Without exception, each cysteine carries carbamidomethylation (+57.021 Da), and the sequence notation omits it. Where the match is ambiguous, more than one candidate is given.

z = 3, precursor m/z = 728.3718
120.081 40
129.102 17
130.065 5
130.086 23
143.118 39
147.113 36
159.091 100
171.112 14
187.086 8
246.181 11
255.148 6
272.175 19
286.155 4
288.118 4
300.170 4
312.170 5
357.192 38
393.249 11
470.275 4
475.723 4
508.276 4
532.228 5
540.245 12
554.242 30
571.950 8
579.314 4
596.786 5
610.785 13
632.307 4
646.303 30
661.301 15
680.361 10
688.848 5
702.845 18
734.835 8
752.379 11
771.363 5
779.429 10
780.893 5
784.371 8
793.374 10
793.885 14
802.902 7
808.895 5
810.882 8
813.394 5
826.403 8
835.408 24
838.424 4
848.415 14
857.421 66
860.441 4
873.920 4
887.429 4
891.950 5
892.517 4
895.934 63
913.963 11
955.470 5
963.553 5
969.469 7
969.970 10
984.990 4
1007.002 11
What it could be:
1. AVWLPGSQTELAIVTADFVK plus a calcium ion in place of two protons (+37.947 Da), site not determined 90%
Fragment assignments:
120.081	imm F
129.102	y1-18
130.086	y1-17
143.118	a2
147.113	y1
159.091	imm W
171.112	b2
246.181	y2
272.175	int. WL-28
286.155	int. VW
288.118	int. TAD
300.170	int. WL
357.192	b3
393.249	y3
470.275	b4
508.276	y4
579.314	y5
680.361	y6
779.429	y7
808.895	y15^2+
848.415	y16-18^2+
857.421	y16^2+
892.517	y8
913.963	y17^2+
963.553	y9
1007.002	y18^2+

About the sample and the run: Digest: trypsin. Recorded with HCD fragmentation (instrument: Orbitrap Exploris 480).